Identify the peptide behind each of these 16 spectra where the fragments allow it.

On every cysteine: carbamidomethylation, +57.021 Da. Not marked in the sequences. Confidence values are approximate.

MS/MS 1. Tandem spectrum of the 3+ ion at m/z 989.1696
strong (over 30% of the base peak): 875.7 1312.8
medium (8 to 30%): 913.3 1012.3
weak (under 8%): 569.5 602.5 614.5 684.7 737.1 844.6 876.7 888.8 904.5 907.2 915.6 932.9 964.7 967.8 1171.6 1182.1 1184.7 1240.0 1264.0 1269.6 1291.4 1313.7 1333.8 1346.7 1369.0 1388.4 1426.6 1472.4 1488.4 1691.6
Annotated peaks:
| m/z | ion |
|---|---|
| 602.5 | y6 |
| 1312.8 | y26^2 |
| 875.7 | y26^3 |
| 913.3 | y27^3 +L |
| 1012.3 | b20^2 |
Peptide call: DLLPSDM(+31.99)AVALLEAQAGTGHIIDPATSAR 0.30

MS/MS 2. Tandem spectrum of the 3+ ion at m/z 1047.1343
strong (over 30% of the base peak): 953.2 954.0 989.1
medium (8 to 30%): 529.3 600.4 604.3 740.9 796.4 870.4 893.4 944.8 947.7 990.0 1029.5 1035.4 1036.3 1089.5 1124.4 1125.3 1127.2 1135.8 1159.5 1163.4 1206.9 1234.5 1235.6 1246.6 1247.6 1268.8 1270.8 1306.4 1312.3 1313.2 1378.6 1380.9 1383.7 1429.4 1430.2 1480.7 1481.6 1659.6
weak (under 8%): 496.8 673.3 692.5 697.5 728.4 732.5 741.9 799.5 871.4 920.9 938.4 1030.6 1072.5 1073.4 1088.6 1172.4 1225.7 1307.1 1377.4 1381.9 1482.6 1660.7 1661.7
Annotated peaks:
| m/z | ion |
|---|---|
| 529.3 | y4 |
| 600.4 | y5 +A |
| 728.4 | y6 +Q |
| 799.5 | y7 +A |
| 870.4 | y8 +A |
| 1072.5 | y10 +SD |
| 1159.5 | y11 +S |
| 1246.6 | y12 +S |
| 1383.7 | y13 +H |
| 692.5 | y13^2 |
| 1480.7 | y14 +P |
| 740.9 | y14^2 |
| 989.1 | y19^2 |
| 1088.6 | y21^2 +AQ |
| 1124.4 | y22^2 +A |
| 1268.8 | y25^2 +SSD |
| 1312.3 | y26^2 +S |
| 1380.9 | y27^2 +H |
| 920.9 | y27^3 |
| 1429.4 | y28^2 +P |
| 604.3 | b6 |
| 893.4 | b9 +SSD |
| 1035.4 | b11 +AA |
| 1163.4 | b12 +Q |
| 1234.5 | b13 +A |
| 1659.6 | b17 |
| 947.7 | b19^2 +PH |
| 1135.8 | b23^2 |
| 1206.9 | b25^2 +AA |
| 1270.8 | b26^2 +Q |
| 1306.4 | b27^2 +A |
| 1172.4 | y23-H2O^2 |
| 673.3 | b7-H2O |
| 938.4 | b19-H2O^2 |
| 796.4 | y15-NH3^2 or y15-H2O^2 |
| 953.2 | y28^3 or y18^2 |
| 871.4 | y8 iso1 |
| 1036.3 | b11 iso1 |
| 1235.6 | b13 iso1 |
| 1247.6 | y12 iso1 |
| 1481.6 | y14 iso1 |
| 1660.7 | b17 iso1 |
Peptide call: (+26.02)-AGQPHSSSDAAQAPAEQPHSSSDAAQAPCPR 0.75

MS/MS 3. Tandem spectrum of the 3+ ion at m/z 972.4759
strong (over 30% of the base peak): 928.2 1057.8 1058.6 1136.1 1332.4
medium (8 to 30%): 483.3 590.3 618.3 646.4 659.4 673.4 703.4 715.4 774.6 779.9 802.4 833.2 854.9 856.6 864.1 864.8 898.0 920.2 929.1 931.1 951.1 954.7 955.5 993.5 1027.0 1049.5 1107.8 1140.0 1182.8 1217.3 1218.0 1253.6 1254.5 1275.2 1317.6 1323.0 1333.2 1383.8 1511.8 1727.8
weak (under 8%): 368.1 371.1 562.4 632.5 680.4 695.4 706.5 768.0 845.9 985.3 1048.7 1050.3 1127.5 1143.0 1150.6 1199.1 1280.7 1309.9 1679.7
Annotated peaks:
| m/z | ion |
|---|---|
| 779.9 | y14^2 |
| 864.1 | y16^2 +PA |
| 928.2 | y17^2 +E |
| 993.5 | y18^2 +E |
| 1057.8 | y19^2 +E |
| 1217.3 | y22^2 +YGV |
| 1332.4 | y24^2 +DD |
| 368.1 | b3 +(+26.02)-LID |
| 483.3 | b4 +D |
| 646.4 | b5 +Y |
| 703.4 | b6 +G |
| 802.4 | b7 +V |
| 1143.0 | b21^2 |
| 706.5 | y13-H2O^2 |
| 1048.7 | y19-H2O^2 |
| 1027.0 | b19-H2O^2 |
| 618.3 | a5 |
| 715.4 | y13^2 or y6-NH3 |
Peptide call: (+26.02)-LIDDYGVEEEPAELPEGTSLTVDNKR 0.40

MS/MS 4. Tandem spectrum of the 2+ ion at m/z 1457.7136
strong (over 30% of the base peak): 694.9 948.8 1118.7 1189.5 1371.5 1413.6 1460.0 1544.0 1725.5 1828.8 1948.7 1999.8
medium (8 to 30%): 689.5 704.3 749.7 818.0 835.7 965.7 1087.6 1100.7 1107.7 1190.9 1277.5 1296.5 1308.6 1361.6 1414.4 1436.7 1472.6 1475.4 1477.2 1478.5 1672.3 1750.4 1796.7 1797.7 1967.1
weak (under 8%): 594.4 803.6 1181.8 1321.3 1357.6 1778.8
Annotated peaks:
| m/z | ion |
|---|---|
| 835.7 | y7 |
| 948.8 | y8 +L |
| 1118.7 | y10 +GI |
| 1189.5 | y11 +A |
| 1544.0 | y15 |
| 1999.8 | y19 |
| 1371.5 | b12 |
| 1472.6 | b13 +T |
| 1796.7 | b17 |
| 1967.1 | b19 +GI |
| 1100.7 | y10-H2O |
| 1321.3 | y25-H2O^2 |
| 1778.8 | b17-H2O |
Peptide call: (+26.02)-TQLASWSDPTEETGPVAGILDTETLEK 0.35

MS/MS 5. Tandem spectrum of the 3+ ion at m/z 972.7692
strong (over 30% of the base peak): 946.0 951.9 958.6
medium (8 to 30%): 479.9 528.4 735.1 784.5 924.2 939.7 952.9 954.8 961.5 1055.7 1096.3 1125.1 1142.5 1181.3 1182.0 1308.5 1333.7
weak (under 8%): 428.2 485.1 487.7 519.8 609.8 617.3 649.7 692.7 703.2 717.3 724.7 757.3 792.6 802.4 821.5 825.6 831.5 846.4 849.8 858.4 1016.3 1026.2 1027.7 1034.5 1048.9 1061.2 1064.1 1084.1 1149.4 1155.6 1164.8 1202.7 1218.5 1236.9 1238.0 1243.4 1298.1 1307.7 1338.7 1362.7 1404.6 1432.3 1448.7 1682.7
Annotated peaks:
| m/z | ion |
|---|---|
| 617.3 | y6 |
| 821.5 | y8 +GM(+15.99) |
| 958.6 | y9 +H |
| 1055.7 | y10 +P |
| 528.4 | y10^2 |
| 1142.5 | y11 +S |
| 735.1 | y13^2 +YY |
| 792.6 | y14^2 +D |
| 1027.7 | y18^2 |
| 1096.3 | y19^2 +H |
| 1333.7 | b12 |
| 1448.7 | b13 +D |
| 846.4 | b8-NH3 |
| 479.9 | y9^2 or b9-H2O^2 |
Peptide call: (+26.02)-TNNAQNGHLLEDDYYSPHGM(+15.99)LANGSR 0.30

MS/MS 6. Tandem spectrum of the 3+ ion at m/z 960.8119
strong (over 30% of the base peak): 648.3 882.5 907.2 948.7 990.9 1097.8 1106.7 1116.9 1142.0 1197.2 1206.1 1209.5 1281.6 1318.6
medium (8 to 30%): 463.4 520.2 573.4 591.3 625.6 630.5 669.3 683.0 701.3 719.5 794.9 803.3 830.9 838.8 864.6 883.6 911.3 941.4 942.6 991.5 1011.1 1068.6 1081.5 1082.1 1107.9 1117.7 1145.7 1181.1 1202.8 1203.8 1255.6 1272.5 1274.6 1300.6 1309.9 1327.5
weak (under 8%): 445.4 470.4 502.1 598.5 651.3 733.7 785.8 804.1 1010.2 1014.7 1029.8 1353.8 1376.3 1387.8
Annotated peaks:
| m/z | ion |
|---|---|
| 463.4 | y5 |
| 520.2 | y6 +G |
| 591.3 | y7 +A |
| 648.3 | y8 +G |
| 719.5 | y9 +A |
| 882.5 | y10 +Y |
| 1068.6 | y12 +SV |
| 1014.7 | y22^2 |
| 1106.7 | y24^2 +PS |
| 1142.0 | y25^2 +A |
| 1206.1 | y26^2 +Q |
| 1255.6 | y27^2 +V |
| 1327.5 | y29^2 +GS |
| 470.4 | b5 |
| 598.5 | b6 +Q |
| 669.3 | b7 +A |
| 1300.6 | b13 |
| 907.2 | b19^2 |
| 1081.5 | b22^2 +SVY |
| 1116.9 | b23^2 +A |
| 1145.7 | b24^2 +G |
| 1181.1 | b25^2 +A |
| 1209.5 | b26^2 +G |
| 1281.6 | b28^2 +GS |
| 1353.8 | b30^2 +GS |
| 445.4 | y5-H2O |
| 502.1 | y6-H2O |
| 701.3 | y9-H2O |
| 883.6 | y10 iso1 |
Peptide call: (+26.02)-SLGSVQAPSYGARPVSSAASVYAGAGGSGSR 0.85
Intensity explained: 55%

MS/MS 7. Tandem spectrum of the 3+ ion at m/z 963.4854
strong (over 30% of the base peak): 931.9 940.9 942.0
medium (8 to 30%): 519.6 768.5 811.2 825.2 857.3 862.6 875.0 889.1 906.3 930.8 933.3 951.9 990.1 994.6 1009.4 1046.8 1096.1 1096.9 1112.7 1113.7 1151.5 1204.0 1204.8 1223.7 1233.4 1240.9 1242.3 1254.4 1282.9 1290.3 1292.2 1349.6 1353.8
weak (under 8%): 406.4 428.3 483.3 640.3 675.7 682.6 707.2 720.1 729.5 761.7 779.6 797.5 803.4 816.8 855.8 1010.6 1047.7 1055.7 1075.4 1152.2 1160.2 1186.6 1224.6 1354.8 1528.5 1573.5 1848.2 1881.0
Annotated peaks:
| m/z | ion |
|---|---|
| 519.6 | y4 |
| 682.6 | y5 +Y |
| 1055.7 | y8 +TE(+14.02)E |
| 1112.7 | y9 +G |
| 1240.9 | y10 +Q |
| 1353.8 | y11 +L |
| 940.9 | y16^2 |
| 990.1 | y17^2 +V |
| 1046.8 | y18^2 +L |
| 1096.1 | y19^2 +V |
| 1160.2 | y20^2 +Q |
| 1204.0 | y21^2 +S |
| 1254.4 | y22^2 +T |
| 483.3 | b4 |
| 797.5 | b7 +SQV |
| 1009.4 | b9 +LV |
| 768.5 | b14^2 |
| 825.2 | b15^2 +L |
| 889.1 | b16^2 +Q |
| 1242.3 | b22^2 |
| 1223.7 | y10-NH3 |
| 1151.5 | y20-H2O^2 |
| 1233.4 | b22-H2O^2 |
| 1282.9 | b23-H2O^2 |
| 931.9 | y16-H2O^2 or y16-NH3^2 |
| 1010.6 | b9 iso1 |
| 1113.7 | y9 iso1 |
| 1224.6 | y10-NH3 iso1 |
| 1354.8 | y11 iso1 |
Peptide call: YM(+15.99)ATSQVLVPSKDVLQGTE(+14.02)EYLVCK 0.65 or YM(+15.99)ATSQVLVPSKDVLQGTEE(+14.02)YLVCK 0.25

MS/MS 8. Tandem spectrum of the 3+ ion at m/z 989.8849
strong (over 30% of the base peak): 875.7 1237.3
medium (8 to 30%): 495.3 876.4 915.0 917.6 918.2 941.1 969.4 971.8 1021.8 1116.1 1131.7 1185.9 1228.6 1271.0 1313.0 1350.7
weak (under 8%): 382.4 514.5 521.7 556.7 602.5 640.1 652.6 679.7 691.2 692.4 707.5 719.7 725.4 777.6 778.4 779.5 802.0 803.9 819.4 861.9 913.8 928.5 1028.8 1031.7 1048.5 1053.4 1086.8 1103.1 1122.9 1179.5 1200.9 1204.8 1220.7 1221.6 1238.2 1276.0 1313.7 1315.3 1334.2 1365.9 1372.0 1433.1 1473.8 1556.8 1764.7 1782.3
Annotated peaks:
| m/z | ion |
|---|---|
| 692.4 | y6 |
| 602.5 | y12^2 |
| 969.4 | y19^2 |
| 1237.3 | y24^2 |
| 1350.7 | y26^2 +LL |
| 382.4 | b3 +(+26.02)-LEL |
| 495.3 | b4 +L |
| 707.5 | b6 +PD |
| 917.6 | y9 or b8 |
| 1228.6 | y24-H2O^2 or y24-NH3^2 |
Peptide call: (+26.02)-LELLPDPLLRPSPLLATGQPAGSEDLTK 0.40

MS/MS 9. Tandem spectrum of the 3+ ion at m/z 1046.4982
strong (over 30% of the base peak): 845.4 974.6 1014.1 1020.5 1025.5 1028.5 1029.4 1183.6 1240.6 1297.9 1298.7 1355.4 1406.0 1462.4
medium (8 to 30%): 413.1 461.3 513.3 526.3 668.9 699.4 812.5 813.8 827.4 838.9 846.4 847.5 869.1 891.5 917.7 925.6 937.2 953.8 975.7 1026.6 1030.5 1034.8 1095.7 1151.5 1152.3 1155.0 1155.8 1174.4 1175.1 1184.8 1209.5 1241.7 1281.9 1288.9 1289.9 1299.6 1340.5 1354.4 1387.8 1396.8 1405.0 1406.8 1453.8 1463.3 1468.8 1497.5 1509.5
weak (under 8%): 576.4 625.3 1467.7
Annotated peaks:
| m/z | ion |
|---|---|
| 461.3 | y3 +WKK |
| 576.4 | y4 +D |
| 845.4 | y7 +PGD |
| 1155.0 | y20^2 |
| 1183.6 | y21^2 +G |
| 1240.6 | y22^2 +N |
| 1297.9 | y23^2 +N |
| 1354.4 | y24^2 +I |
| 1405.0 | y25^2 +T |
| 937.2 | y25^3 |
| 925.6 | b17^2 |
| 1281.9 | b24^2 |
| 413.1 | b4-H2O |
| 526.3 | b5-H2O |
| 812.5 | y14^2 or b8-NH3 |
| 827.4 | y7-H2O or y22^3 |
| 846.4 | y7 iso1 |
Peptide call: NTNTINNGTQQ(+0.98)QAQSM(+15.99)TTTIKPGDDWKK 0.30 or NTNTINNGTQ(+0.98)QQAQSM(+15.99)TTTIKPGDDWKK 0.20 or NTNTINNGTQQQ(+0.98)AQSM(+15.99)TTTIKPGDDWKK 0.15 or NTNTINNGTQQQAQ(+0.98)SM(+15.99)TTTIKPGDDWKK 0.15

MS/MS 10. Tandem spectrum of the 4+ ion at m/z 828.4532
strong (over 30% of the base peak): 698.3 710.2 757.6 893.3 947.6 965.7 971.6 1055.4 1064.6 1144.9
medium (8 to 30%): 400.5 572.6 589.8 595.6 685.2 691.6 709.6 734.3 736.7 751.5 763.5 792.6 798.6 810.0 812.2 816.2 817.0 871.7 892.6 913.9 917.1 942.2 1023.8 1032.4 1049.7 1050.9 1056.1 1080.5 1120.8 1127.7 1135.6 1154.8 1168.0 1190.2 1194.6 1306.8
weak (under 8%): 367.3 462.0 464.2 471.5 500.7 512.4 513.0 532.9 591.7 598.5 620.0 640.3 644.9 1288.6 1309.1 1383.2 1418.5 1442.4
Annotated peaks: none
Peptide call: none found

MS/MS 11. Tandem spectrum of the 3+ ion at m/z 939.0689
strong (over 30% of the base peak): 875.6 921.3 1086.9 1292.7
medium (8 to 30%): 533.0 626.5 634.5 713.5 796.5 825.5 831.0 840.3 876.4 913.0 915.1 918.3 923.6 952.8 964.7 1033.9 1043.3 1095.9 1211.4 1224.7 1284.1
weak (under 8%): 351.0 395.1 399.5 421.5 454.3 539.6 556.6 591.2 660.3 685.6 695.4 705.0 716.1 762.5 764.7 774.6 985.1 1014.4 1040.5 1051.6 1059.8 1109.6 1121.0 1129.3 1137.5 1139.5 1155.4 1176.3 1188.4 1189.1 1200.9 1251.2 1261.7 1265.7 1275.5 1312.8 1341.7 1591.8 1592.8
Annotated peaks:
| m/z | ion |
|---|---|
| 626.5 | y6 |
| 713.5 | y7 +S |
| 1137.5 | y11 |
| 1224.7 | y12 +S |
| 660.3 | b6 |
| 1109.6 | b11 |
| 1591.8 | b15 |
| 796.5 | b15^2 |
| 840.3 | b16^2 +S |
| 1095.9 | b21^2 |
| 1211.4 | b24^2 +SSG |
| 1292.7 | b25^2 +Y |
| 695.4 | y7-H2O |
| 831.0 | b16-H2O^2 |
| 1043.3 | b20-H2O^2 |
| 1086.9 | b21-H2O^2 |
| 1592.8 | b15 iso1 |
Peptide call: (+26.02)-RGSFDATGSGFSM(+15.99)TFSSSSYSSSGYGR 0.30

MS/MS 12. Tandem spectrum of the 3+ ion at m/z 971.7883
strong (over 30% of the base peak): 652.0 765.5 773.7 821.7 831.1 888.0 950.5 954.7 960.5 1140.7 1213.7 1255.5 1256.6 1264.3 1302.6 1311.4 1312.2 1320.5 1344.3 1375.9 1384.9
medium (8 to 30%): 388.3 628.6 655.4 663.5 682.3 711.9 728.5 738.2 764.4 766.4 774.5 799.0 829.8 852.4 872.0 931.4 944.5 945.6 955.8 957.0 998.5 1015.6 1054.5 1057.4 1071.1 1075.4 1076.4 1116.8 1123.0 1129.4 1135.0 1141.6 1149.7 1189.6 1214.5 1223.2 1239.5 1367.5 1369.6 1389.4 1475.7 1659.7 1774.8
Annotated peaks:
| m/z | ion |
|---|---|
| 388.3 | y3 +IQK |
| 765.5 | y6 +M(+15.99)Q(+0.98)T |
| 852.4 | y7 +S |
| 1140.7 | y10 +SSN |
| 1255.5 | y11 +D |
| 628.6 | y11^2 |
| 1189.6 | b10 |
| 1302.6 | b11 +L |
| 652.0 | b11^2 |
| 738.2 | b13^2 +GD |
| 773.7 | b14^2 +A |
| 829.8 | b15^2 +L |
| 931.4 | b17^2 +DS |
| 1320.5 | b24^2 |
| 764.4 | b14-H2O^2 |
| 1311.4 | b24-H2O^2 |
| 1075.4 | b20^2 or b9 |
| 766.4 | y6 iso1 |
| 1141.6 | y10 iso1 |
| 1256.6 | y11 iso1 |
Peptide call: RLLEDGEDFNLGDALDSSNSM(+15.99)Q(+0.98)TIQK 0.55 or RLLEDGEDFNLGDALDSSNSM(+15.99)QTIQ(+0.98)K 0.15 or RLLEDGEDFNLGDALDSSN(+0.98)SM(+15.99)QTIQK 0.10

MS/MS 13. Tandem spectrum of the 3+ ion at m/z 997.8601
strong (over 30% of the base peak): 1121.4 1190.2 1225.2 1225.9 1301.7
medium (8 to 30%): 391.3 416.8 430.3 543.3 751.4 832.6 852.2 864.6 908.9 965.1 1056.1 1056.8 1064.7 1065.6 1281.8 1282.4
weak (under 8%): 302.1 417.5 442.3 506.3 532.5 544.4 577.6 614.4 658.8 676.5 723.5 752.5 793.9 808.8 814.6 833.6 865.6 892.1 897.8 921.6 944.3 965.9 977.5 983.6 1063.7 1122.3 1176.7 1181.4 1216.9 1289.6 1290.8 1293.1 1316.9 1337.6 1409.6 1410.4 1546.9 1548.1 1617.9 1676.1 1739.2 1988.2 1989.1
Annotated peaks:
| m/z | ion |
|---|---|
| 391.3 | y3 +SER |
| 506.3 | y4 +D |
| 832.6 | y7 +VRA |
| 416.8 | y7^2 |
| 658.8 | y12^2 |
| 808.8 | y15^2 +GIE |
| 852.2 | y16^2 +S |
| 908.9 | y17^2 +I |
| 965.1 | y18^2 +L |
| 1064.7 | y20^2 +QA |
| 1121.4 | y21^2 +I |
| 1225.2 | y23^2 +AH |
| 1281.8 | y24^2 +L |
| 302.1 | b3 +(+26.02)-FGA |
| 430.3 | b4 +Q |
| 543.3 | b5 +L |
| 614.4 | b6 +A |
| 751.4 | b7 +H |
| 864.6 | b8 +I |
| 1063.7 | b10 +QA |
| 532.5 | b10^2 |
| 1176.7 | b11 +L |
| 1546.9 | b15 |
| 1676.1 | b16 +E |
| 1988.2 | b19 +AQL |
| 1301.7 | b25^2 |
| 814.6 | y7-H2O |
| 544.4 | b5 iso1 |
| 752.5 | b7 iso1 |
| 833.6 | y7 iso1 |
| 865.6 | b8 iso1 |
| 1989.1 | b19 iso1 |
Peptide call: (+26.02)-FGAQLAHIQALISGIEAQLGDVRADSER 0.90
Intensity explained: 53%

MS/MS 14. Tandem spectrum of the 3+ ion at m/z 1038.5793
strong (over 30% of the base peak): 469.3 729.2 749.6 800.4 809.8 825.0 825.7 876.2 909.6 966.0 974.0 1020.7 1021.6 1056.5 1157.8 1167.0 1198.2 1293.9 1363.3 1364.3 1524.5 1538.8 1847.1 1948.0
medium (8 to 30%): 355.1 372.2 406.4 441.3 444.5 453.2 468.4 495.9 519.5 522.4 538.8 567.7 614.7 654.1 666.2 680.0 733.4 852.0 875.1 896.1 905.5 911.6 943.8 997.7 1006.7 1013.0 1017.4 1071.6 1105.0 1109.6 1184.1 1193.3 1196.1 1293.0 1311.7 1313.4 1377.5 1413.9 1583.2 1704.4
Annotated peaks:
| m/z | ion |
|---|---|
| 372.2 | y3 +PQK |
| 519.5 | y4 +F |
| 729.2 | y6 +PL |
| 800.4 | y7 +A |
| 1109.6 | y10 +PVI |
| 809.8 | b15^2 |
| 1847.1 | b17 +EV |
| 1948.0 | b18 +T |
| 1157.8 | b22^2 |
| 1193.3 | b23^2 +A |
| 355.1 | y3-NH3 |
| 1184.1 | b23-H2O^2 |
Peptide call: (+26.02)-SGGPVVVLVQLEREEEVTGPVIAPLFPQK 0.25

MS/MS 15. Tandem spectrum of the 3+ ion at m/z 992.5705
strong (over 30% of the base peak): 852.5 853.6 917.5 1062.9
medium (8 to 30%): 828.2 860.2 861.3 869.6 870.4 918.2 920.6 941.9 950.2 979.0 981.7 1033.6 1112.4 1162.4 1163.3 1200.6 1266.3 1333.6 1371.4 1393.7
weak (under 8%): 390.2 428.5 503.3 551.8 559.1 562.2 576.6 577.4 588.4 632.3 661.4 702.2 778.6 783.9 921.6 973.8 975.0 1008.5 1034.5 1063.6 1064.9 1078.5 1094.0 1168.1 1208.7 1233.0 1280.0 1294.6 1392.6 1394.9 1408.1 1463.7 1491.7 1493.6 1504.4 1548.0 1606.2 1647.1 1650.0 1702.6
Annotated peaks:
| m/z | ion |
|---|---|
| 852.5 | y8 |
| 1208.7 | y11 +DLQ |
| 661.4 | y12^2 +L |
| 979.0 | y18^2 |
| 390.2 | b3 +(+26.02)-HLI |
| 503.3 | b4 +L |
| 828.2 | b14^2 |
| 941.9 | b16^2 +LD |
| 1062.9 | b18^2 +LQ |
| 1294.6 | b11-NH3 |
Peptide call: (+26.02)-HLILPEKYPPPTELLDLQPLPVSALR 0.35

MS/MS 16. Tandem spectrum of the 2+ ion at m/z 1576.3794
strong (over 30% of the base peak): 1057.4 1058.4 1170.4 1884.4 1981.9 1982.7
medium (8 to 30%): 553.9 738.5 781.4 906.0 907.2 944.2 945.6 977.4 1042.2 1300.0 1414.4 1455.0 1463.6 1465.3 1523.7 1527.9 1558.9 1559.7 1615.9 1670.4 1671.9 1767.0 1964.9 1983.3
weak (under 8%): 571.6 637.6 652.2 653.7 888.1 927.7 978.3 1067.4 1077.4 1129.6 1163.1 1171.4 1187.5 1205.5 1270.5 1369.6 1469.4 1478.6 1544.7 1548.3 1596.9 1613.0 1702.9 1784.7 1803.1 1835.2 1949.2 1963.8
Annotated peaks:
| m/z | ion |
|---|---|
| 738.5 | y8 |
| 977.4 | y11 +APA |
| 1981.9 | y20 |
| 1300.0 | y25^2 |
| 1414.4 | y27^2 +TQ |
| 1527.9 | y30^2 +GGI |
| 553.9 | b6 |
| 781.4 | b8 +VQ |
| 944.2 | b9 +Y |
| 1057.4 | b10 +I |
| 1170.4 | b11 +L |
| 1187.5 | y13-NH3 |
| 1963.8 | y20-H2O |
| 1964.9 | y20-NH3 |
| 1463.6 | b14-H2O |
| 978.3 | y11 iso1 |
| 1058.4 | b10 iso1 |
| 1171.4 | b11 iso1 |
| 1982.7 | y20 iso1 |
Peptide call: (+26.02)-AGGITQVQYILPTLPQQLQVAPAPAPAPGTK 0.40

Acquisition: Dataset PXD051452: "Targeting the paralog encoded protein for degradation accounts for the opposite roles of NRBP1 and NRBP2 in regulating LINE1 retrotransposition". Organism of origin: Homo sapiens. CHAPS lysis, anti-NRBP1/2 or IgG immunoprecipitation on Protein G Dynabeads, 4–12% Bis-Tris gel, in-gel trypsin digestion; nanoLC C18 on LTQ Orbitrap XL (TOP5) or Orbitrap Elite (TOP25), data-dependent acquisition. Proteins were subjected to digestion with trypsin. The fragment scans are low resolution (about ±0.5 m/z).